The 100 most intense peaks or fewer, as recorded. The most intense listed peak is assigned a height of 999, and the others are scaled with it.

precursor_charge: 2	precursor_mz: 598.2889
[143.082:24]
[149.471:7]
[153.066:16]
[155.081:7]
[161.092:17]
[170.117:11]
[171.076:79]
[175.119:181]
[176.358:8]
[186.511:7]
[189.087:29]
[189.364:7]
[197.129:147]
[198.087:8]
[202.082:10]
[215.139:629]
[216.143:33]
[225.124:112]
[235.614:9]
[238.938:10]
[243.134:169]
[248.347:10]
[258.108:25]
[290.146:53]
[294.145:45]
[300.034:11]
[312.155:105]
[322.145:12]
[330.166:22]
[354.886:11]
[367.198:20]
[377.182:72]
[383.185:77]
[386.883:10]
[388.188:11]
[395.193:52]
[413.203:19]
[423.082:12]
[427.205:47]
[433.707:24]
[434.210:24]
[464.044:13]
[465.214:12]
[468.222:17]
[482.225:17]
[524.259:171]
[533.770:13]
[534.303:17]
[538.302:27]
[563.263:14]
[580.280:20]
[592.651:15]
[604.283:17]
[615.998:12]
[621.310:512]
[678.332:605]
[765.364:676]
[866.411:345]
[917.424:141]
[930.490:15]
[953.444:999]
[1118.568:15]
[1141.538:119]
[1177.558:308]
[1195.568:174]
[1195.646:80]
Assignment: ELSTSGPPHDR
Est. probability: 0.99
Modifications: none
Chemical formula: C49H78N16O19
Calculated mass: 1194.5629 Da
Mass error: +0.3 ppm
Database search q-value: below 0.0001
Protein match: Interferon-induced, double-stranded RNA-activated protein kinase (Eif2ak2, Q03963)
Position in protein: 28-38
Organism: Mus musculus
Order not fixed by the main ion series: none
Interpreted peaks: 953.444 y9, 765.364 y7, 215.139 a2, 678.332 y6, 621.310 y5, 866.411 y8, 175.119 y1, 1195.568 prec, 524.259 y4, 243.134 b2, 225.124 b2-H2O, 312.155 b3-H2O, 171.076 int. ST-H2O, 383.185 y7²⁺, 290.146 y2, 427.205 y3, 216.143 a2 isotope, 189.087 int. ST, 434.210 y8²⁺ isotope, 433.707 y8²⁺, 330.166 b3, 413.203 b4-H2O, 161.092 int. ST-CO, 604.283 y5-NH3, 468.222 y9-H2O²⁺, 533.770 y10²⁺, 155.081 int. GP

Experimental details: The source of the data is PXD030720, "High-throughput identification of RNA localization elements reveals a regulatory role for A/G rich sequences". Species of origin: Mus musculus. For digestion, trypsin was used. MS used: Q Exactive HF. Processing: isotope clusters collapsed and converted to charge 1; other peaks left as measured.